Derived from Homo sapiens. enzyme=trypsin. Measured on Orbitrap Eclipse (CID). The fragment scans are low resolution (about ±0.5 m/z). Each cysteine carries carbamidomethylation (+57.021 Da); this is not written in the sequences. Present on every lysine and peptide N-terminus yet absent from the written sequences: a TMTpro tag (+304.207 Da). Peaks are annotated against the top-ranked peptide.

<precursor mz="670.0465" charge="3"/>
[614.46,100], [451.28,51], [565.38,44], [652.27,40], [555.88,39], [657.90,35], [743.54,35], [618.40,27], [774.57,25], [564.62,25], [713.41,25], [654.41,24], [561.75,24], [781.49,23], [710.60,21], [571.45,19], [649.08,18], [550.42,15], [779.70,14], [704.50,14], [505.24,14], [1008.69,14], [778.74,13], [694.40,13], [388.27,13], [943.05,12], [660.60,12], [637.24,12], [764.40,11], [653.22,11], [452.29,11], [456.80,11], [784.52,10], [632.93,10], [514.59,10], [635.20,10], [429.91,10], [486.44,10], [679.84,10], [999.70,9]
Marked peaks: 451.28 (y1 +K); 565.38 (y2 +N); 694.40 (y3 +E); 781.49 (y4 +S); 505.24 (y6++ +EV); 652.27 (b3 +FSI); 999.70 (b6 +FLS); 614.46 (b8++ +EV); 657.90 (b9++ +S); 779.70 (b11++ +EN); 764.40 (y4-NH3); 555.88 (b7-H2O++); 649.08 (b9-H2O++); 713.41 (b10-H2O++); 653.22 (b3 13C)
Best candidate: FSIFLSEVSENK
Assignment confidence: almost certain
Also possible: n/a
Formula: C80[13C]14H148N16[15N]4O27
Theoretical neutral mass: 2007.1174 Da
Mass error: +0.1 ppm
Cleavages seen: 6 of 11
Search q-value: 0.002
Source protein: Volume-regulated anion channel subunit LRRC8B (LRRC8B, Q6P9F7)
Organism: Homo sapiens
Residues whose order the peaks leave open: F1-I3, F4-S6, E7-V8